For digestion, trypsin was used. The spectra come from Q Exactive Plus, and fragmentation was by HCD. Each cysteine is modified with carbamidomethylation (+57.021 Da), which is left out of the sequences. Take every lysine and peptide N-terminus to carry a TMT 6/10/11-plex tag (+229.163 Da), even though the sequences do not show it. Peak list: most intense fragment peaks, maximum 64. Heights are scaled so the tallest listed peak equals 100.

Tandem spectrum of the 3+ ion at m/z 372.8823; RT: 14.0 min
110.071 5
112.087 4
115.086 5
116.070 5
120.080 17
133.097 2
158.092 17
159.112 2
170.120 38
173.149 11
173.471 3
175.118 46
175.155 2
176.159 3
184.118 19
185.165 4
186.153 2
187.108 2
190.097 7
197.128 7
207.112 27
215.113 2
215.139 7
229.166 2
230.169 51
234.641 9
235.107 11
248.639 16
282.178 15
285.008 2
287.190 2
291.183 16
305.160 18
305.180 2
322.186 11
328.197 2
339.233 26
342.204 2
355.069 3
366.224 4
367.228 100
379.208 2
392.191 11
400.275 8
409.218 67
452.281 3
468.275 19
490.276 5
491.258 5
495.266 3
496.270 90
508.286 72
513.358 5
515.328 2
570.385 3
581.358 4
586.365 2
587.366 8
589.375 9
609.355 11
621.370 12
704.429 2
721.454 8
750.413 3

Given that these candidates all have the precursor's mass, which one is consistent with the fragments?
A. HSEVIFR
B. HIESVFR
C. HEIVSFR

The peptide is HEIVSFR (C). A count of matched b and y ions gives 5 for A, 8 for B and 12 for C.

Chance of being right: 99%
Annotation: immonium H = 110.07, immonium R-17 = 112.09, immonium F = 120.08, y1-17 = 158.09, VS-28 internal = 159.11, y1 = 175.12, b1^2 = 184.12, VS internal = 187.11, SF-28 internal = 207.11, whole tag = 230.17, SF internal = 235.11, b2^2 = 248.64, y2-17 = 305.16, b3^2 = 305.18, y2 = 322.19, a1 = 339.23, EIV internal = 342.20, b1 = 367.23, y3-17 = 392.19, y3 = 409.22, a2 = 468.28, y4-18 = 490.28, y4-17 = 491.26, b2 = 496.27, y4 = 508.29, a3 = 581.36, b3 = 609.36, y5 = 621.37, y6 = 750.41